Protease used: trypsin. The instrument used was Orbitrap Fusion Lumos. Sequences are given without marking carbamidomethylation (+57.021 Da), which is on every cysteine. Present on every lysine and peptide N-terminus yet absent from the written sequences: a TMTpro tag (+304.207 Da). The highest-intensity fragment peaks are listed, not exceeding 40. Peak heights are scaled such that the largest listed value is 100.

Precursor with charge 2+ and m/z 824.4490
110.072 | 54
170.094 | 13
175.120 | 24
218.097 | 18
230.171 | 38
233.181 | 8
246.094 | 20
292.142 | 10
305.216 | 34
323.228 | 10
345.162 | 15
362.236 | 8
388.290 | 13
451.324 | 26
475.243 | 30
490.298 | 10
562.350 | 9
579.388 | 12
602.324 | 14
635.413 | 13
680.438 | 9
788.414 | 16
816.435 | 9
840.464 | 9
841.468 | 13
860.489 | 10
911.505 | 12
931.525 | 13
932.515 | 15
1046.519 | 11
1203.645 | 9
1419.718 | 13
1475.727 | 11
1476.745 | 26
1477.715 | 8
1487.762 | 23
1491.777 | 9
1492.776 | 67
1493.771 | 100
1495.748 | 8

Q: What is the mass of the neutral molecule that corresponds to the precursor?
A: With 1.00728 as the proton mass, (m/z − 1.00728) × 2 = 1646.883 Da.

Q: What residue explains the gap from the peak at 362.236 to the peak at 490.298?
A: Between the peaks lies a gap of 128.062, matching glutamine (Q), for which the residue mass is 128.059.

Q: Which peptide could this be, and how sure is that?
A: GQLQEAIEHYR [confident, 98%]

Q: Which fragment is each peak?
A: imm H at 110.072; tag ion at 305.216; y3 at 475.243; y1 at 175.120; y6 at 788.414; b6 at 931.525; b5 at 860.489; b2 at 490.298; b1 at 362.236

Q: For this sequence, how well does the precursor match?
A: Theoretical m/z = 824.4423, thus error = +8.1 ppm.

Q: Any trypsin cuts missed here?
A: No site was missed.